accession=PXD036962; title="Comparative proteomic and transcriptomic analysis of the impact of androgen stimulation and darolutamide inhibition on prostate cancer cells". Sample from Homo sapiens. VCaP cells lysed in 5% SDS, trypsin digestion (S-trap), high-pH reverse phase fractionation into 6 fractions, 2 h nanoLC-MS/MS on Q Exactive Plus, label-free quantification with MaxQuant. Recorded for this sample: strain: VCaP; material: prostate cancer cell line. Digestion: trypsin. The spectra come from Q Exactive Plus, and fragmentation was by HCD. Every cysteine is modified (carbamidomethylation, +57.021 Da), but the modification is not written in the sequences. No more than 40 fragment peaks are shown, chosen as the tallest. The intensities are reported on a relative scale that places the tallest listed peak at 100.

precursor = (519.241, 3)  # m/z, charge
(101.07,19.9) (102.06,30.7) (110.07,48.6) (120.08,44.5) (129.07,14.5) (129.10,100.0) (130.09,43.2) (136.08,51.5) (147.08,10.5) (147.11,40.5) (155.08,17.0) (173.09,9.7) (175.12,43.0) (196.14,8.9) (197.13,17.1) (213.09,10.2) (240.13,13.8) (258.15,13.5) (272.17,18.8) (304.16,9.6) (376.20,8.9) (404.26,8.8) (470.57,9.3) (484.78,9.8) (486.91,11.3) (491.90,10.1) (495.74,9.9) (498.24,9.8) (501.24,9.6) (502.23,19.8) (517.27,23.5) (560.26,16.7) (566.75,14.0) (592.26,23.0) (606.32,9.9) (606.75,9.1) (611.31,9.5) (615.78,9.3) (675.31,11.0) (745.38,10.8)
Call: QLTQEM(+15.99)M(+15.99)TEKER
Chance of being right: 60%
Labelled peaks:
mz,ion
175.12,y1
102.06,imm(E)
101.07,a1
745.38,y6-CH4SO
304.16,y2